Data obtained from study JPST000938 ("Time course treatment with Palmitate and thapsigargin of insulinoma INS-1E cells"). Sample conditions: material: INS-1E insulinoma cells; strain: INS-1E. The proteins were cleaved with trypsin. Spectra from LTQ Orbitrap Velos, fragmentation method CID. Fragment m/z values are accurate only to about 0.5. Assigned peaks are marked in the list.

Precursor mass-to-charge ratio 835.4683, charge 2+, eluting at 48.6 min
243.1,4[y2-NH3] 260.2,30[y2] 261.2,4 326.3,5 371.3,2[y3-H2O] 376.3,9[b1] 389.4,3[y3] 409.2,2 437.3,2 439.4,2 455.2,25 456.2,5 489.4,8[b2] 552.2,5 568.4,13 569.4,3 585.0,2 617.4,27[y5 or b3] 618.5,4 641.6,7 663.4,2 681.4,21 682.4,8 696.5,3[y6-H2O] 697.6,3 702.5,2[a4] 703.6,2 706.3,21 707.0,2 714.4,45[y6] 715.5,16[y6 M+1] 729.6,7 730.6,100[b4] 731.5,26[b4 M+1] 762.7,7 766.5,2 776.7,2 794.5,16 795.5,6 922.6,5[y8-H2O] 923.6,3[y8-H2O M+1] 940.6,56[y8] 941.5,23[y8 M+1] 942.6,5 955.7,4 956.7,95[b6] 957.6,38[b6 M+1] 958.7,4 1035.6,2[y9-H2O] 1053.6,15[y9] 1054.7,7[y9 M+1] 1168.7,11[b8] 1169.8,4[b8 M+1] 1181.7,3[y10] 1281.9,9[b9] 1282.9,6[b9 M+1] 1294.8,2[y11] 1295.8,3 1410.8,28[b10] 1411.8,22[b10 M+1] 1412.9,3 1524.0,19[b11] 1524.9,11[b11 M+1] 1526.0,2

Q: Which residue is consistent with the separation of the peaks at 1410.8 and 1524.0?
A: With a residue mass of 113.1, leucine or isoleucine (L/I) matches the gap of 113.2.

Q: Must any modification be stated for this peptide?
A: Yes, specifically an iTRAQ 8-plex tag on the N-terminus.

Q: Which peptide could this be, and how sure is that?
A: (itraq8)-ALQLPEPDLEIQ, 99%

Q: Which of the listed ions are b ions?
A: b1, b2, b4, b6, b8, b9, b10 and b11.